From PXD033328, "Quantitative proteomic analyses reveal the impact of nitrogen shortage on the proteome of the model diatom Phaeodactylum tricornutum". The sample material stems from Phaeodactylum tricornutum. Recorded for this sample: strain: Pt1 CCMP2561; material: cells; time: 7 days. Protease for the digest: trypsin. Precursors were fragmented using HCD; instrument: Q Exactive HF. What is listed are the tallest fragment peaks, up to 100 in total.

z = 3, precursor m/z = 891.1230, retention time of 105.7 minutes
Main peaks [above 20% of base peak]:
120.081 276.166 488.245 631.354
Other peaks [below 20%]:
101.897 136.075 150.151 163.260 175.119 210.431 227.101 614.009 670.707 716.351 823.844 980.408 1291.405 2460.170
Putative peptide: RLDFVPEVSALEQETIQIDPDTR, 0.60; something unlisted, 0.40
Fragment annotation: {"imm F": 120.081, "y1": 175.119, "internal PE": 227.101, "y2": 276.166, "y4": 488.245, "b5": 631.354, "y6": 716.351}